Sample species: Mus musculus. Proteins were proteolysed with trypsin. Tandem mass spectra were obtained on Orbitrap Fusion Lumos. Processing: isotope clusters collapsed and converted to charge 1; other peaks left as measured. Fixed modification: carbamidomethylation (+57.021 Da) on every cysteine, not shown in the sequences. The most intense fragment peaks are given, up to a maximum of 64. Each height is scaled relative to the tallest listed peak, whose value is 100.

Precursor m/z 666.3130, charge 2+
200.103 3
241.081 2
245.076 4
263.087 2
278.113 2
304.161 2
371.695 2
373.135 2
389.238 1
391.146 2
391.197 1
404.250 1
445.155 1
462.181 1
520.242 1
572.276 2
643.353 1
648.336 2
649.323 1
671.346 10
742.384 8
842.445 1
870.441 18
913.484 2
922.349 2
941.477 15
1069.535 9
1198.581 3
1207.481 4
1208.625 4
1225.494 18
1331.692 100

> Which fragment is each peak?
m/z 263.087: y2 +ES(+27.99)
m/z 391.146: y3 +Q
m/z 462.181: y4 +A
m/z 572.276: b5
m/z 671.346: b6 +V
m/z 742.384: b7 +A
m/z 371.695: b7^2+
m/z 870.441: b8 +Q
m/z 941.477: b9 +A
m/z 1069.535: b10 +Q
m/z 1198.581: b11 +E
m/z 245.076: y2-H2O
m/z 373.135: y3-H2O
m/z 445.155: y4-NH3
m/z 643.353: a6
m/z 842.445: a8
m/z 913.484: a9

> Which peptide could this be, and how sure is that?
RTGQEVAQAQES(+27.99), probability 90%

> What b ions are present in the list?
b5, b6, b7, b8, b9, b10 and b11.

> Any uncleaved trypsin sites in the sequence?
Yes, 1: after R1.

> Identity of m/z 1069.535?
The ion observed at m/z 1069.535 is b10. It represents the first 10 residues (RTGQEVAQAQ), charge 1+.

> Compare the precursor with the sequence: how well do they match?
Theoretical m/z 666.3129; mass error +0.1 ppm.